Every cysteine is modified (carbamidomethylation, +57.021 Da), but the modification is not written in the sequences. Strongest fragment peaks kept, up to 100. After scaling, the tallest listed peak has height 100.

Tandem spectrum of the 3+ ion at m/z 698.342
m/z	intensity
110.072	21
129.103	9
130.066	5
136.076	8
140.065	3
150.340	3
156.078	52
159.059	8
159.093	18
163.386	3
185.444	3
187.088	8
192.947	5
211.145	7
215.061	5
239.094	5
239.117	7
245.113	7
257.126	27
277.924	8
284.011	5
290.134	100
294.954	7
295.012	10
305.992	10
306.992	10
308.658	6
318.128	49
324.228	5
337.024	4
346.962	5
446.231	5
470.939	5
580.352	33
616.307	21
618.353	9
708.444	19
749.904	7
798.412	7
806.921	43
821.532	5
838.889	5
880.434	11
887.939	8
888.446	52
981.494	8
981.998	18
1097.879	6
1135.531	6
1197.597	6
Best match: MWYN(deam)FDHNYLKPLLTH (moderate, 75%); or MWYNFDHN(deam)YLKPLLTH (very low, 25%)
Protein match: Sodium/hydrogen exchanger 6 (SLC9A6, Q92581)
Taxon: Homo sapiens
Precursor neutral mass: 2092.004 Da
Annotation for the first candidate: 156.08 = y1+, 257.13 = y2+, 580.35 = y5+, 708.44 = y6+, 821.53 = y7+, 618.35 = y10++, 806.92 = y13++, 888.45 = y14++, 981.49 = y15++, 318.13 = b2+, 239.12 = y2-H2O+, 798.41 = y13-NH3++, 290.13 = a2+, 211.15 = int. PL, 324.23 = int. PLL, 110.07 = immonium H, 136.08 = immonium Y, 159.09 = immonium W, 982.00 = y15++ iso1

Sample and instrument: Source species: Homo sapiens. These are HCD spectra.